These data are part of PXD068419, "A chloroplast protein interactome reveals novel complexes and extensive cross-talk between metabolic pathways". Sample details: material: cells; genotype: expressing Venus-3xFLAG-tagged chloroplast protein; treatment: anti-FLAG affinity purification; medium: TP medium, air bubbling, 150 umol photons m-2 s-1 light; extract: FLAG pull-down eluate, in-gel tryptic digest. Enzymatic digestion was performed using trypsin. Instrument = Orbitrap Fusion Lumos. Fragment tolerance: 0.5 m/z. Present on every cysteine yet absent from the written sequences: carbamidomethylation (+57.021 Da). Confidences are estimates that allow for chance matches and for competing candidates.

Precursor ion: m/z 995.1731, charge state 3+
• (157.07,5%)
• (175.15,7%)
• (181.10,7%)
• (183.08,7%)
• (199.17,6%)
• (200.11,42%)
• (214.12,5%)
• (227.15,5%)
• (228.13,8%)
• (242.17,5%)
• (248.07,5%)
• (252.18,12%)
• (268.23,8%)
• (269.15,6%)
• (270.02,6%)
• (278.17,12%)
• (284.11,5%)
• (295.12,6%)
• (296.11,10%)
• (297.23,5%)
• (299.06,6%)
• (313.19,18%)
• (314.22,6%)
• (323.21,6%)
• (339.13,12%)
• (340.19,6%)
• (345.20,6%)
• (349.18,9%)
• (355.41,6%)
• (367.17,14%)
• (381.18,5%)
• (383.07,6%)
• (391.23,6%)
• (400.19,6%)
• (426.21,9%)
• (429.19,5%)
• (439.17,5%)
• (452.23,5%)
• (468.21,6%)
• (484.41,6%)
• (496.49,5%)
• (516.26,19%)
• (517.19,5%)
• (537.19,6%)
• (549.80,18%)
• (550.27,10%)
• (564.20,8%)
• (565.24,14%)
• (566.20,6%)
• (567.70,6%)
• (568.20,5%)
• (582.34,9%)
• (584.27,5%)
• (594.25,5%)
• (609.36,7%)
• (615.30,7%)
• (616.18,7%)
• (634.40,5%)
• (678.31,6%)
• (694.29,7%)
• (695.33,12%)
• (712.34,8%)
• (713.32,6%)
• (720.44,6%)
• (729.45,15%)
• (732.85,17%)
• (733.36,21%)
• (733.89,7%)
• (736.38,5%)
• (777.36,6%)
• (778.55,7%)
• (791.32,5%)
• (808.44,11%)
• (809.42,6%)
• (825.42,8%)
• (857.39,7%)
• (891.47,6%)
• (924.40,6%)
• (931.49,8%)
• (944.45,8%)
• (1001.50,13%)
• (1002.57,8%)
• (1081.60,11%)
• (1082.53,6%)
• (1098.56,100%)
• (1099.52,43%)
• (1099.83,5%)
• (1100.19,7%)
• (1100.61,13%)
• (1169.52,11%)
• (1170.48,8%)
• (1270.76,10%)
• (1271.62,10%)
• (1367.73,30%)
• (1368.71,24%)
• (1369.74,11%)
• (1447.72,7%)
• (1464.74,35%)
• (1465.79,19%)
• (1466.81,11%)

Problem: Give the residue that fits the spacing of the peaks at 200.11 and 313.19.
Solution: For a gap of 113.08, the match is leucine or isoleucine (L/I), with residue mass 113.08.

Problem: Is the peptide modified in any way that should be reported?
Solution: Modifications to report: none.

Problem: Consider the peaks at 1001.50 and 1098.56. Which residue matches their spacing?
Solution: Gap of 97.06 observed, consistent with residue mass 97.05 for proline (P).

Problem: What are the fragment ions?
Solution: 175.15 is y1, 345.20 is y3, 516.26 is y5, 615.30 is y6, 729.45 is y7, 429.19 is y8^2, 944.45 is y9, 1001.50 is y10, 1098.56 is y11, 549.80 is y11^2, 1169.52 is y12, 1367.73 is y14, 1464.74 is y15, 733.36 is y15^2, 200.11 is b2, 313.19 is b3, 426.21 is b4, 825.42 is b8, 1081.60 is y11-NH3, 183.08 is b2-NH3, 296.11 is b3-NH3, 695.33 is b7-NH3, 808.44 is b8-NH3, 1270.76 is y13 or y25-H2O^2, 517.19 is y5 M+1, 809.42 is b8-NH3 M+1, 1002.57 is y10 M+1, 1099.52 is y11 M+1, 1170.48 is y12 M+1, 1368.71 is y14 M+1, 1465.79 is y15 M+1

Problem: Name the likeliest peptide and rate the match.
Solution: AQILANTILSGCYNPPTAPGSQNVGNAVR
Confidence in the match: 0.99
Could also be: n/a